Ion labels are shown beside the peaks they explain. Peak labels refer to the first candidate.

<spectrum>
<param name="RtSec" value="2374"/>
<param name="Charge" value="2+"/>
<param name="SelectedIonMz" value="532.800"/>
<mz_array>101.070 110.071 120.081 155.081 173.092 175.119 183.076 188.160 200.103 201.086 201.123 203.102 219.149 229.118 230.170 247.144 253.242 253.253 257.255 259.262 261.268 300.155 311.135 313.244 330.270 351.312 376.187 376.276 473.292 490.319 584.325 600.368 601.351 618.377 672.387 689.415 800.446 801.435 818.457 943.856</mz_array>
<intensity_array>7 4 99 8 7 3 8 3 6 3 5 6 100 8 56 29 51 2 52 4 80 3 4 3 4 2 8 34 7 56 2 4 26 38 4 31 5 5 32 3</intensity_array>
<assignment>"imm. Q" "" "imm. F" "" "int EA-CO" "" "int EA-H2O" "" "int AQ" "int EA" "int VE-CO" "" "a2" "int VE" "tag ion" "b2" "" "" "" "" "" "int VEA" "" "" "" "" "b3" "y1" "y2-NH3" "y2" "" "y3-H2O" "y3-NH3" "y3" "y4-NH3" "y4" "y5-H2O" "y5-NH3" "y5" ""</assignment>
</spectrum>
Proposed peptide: FVEAQNK[TMT6plex] 0.99
Modified residues: a TMT 6/10/11-plex tag on K7
Theoretical neutral mass: 1063.5865 Da
Taxon: Mytilus galloprovincialis
Precursor neutral mass: 1063.585 Da

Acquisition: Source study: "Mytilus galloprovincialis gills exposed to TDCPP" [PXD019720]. The material is from Mytilus galloprovincialis. Conditions of this sample: run type: fraction series; material: gills; mixed conditions: control, solvent control (acetone) and TDCPP 10 µg/L at 7 and 28 days; extract: high pH reversed-phase peptide fraction; fraction: fraction 4. Digested with trypsin. Data were collected on LTQ Orbitrap Elite.